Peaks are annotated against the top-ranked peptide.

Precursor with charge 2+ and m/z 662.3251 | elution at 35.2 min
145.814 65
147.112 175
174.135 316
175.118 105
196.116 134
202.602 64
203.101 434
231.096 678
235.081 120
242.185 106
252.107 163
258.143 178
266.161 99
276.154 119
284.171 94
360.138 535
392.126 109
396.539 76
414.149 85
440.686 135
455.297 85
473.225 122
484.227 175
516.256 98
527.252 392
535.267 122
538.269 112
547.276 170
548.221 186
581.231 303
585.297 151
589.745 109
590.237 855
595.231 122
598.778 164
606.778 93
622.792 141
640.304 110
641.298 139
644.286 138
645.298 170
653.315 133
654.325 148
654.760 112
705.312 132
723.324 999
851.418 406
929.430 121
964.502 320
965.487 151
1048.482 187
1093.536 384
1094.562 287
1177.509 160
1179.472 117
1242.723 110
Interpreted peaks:
147.112	y1 +K
276.154	y2 +E
723.324	y6
851.418	y7 +K
964.502	y8 +L
1093.536	y9 +E
547.276	y9(2+)
231.096	b2 +TE
360.138	b3 +E
473.225	b4 +L
1048.482	b9
258.143	y2-H2O
705.312	y6-H2O
538.269	y9-H2O(2+)
203.101	a2
653.315	p-H2O(2+)
242.185	internal-LK
Interpretation: TEELKPQAEEK with a sodium ion in place of a proton (+21.982 Da); the site is not settled (high, 90%)
Neutral mass: 1322.636 Da

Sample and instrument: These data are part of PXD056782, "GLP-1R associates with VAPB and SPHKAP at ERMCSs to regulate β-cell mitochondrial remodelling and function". organism=Rattus norvegicus. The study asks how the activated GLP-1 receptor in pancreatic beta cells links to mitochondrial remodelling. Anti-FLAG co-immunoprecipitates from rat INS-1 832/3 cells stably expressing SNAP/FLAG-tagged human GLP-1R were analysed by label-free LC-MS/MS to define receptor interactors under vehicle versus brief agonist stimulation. Recorded for this sample: material: beta cell line (insulinoma cells); extract: anti-FLAG co-immunoprecipitate, on-bead tryptic digest. The proteins underwent trypsin digestion. Spectra were recorded on Q Exactive using HCD fragmentation.